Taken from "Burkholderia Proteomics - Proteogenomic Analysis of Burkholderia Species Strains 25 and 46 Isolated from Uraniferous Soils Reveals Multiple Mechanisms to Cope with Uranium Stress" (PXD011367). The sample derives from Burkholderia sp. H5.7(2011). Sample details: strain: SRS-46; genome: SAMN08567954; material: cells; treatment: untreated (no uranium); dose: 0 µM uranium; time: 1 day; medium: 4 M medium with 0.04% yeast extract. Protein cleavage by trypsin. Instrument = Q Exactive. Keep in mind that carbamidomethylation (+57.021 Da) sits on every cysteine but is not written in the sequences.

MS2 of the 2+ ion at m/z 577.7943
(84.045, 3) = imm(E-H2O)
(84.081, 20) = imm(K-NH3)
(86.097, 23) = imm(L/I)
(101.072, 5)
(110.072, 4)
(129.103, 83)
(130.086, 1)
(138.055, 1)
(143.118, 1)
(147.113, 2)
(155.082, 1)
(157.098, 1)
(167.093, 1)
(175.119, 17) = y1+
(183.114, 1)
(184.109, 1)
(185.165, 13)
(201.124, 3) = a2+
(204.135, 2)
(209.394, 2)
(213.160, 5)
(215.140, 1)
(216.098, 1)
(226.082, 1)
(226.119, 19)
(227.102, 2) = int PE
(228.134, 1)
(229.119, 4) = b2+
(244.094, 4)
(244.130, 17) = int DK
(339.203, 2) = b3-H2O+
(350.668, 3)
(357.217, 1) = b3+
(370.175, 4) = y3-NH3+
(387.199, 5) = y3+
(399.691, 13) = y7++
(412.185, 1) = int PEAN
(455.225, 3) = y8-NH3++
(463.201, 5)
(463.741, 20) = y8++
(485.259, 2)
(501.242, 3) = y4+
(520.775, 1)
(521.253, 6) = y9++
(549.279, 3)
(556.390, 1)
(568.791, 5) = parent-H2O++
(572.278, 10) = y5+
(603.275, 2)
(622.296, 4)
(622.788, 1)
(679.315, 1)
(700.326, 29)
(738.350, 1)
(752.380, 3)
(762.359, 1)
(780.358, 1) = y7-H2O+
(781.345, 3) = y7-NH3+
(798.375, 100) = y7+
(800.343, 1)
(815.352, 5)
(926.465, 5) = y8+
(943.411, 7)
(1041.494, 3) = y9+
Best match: IDKPEANPDR
Estimated probability: 99%
Mods: none; Elemental formula: C48H79N15O18; Monoisotopic mass: 1153.5728 Da; Error: +1.1 ppm; Bonds covered: 7 of 9; Residues the ladder does not order: P4-E5, P8-D9